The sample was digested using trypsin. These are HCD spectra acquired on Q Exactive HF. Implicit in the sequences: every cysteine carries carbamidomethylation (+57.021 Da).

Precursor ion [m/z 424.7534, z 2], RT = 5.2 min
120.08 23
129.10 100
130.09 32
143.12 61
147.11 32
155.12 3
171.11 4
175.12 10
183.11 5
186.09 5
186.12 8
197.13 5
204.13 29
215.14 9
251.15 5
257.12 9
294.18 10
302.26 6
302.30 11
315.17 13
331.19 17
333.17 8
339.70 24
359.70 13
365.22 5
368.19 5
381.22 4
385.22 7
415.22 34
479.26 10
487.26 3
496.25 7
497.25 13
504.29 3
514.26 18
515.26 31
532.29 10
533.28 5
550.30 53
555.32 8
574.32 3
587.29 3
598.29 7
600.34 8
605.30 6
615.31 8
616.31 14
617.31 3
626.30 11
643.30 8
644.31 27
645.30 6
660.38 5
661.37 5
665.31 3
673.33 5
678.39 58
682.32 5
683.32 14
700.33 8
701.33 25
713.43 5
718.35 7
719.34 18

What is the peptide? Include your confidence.
GIKANAFK (0.99)

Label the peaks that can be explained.
immonium F = 120.08, y1-H2O = 129.10, y1-NH3 = 130.09, a2 = 143.12, y1 = 147.11, b2 = 171.11, internal-ANA = 257.12, y2 = 294.18, y6-NH3²⁺ = 331.19, y6²⁺ = 339.70, y3 = 365.22, internal-KANA = 385.22, y4 = 479.26, y5-NH3 = 533.28, y5 = 550.30, b6 = 555.32, y6-NH3 = 661.37, y6 = 678.39

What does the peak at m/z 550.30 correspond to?
m/z 550.30 is labelled y5, which refers to the last 5 residues (ANAFK), charge 1+.